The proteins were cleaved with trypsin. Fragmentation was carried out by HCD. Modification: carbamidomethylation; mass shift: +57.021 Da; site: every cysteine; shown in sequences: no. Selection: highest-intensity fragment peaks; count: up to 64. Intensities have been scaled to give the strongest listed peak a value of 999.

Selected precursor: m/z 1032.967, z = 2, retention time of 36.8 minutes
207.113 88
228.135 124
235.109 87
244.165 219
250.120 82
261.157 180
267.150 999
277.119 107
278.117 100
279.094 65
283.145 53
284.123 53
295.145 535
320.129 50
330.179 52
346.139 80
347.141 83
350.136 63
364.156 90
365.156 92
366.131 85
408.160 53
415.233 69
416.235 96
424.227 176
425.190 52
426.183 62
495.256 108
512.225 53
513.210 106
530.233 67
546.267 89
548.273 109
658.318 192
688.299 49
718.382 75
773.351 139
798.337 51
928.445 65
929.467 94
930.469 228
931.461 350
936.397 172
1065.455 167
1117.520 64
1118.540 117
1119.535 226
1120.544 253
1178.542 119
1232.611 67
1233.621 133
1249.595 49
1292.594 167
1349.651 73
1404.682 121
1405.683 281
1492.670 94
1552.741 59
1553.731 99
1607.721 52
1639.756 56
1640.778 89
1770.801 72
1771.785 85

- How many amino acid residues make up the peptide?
  Peptide length = 16 residues.

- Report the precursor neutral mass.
  Take the m/z, subtract 1.00728, multiply what remains by 2, and you get 2063.919 Da.

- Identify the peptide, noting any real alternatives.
  FFYDSLNLEYDYAYNK (confidence 99%)

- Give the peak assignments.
  261.157  y2 +NK
424.227  y3 +Y
495.256  y4 +A
658.318  y5 +Y
936.397  y7 +YD
1065.455  y8 +E
1178.542  y9 +L
1405.683  y11 +LN
1492.670  y12 +S
1607.721  y13 +D
1770.801  y14 +Y
295.145  b2 +FF
773.351  b6
1292.594  b10
267.150  a2
207.113  int(YA-CO)
228.135  int(LN)
235.109  int(YA)
350.136  int(DYA)
366.131  int(YDS)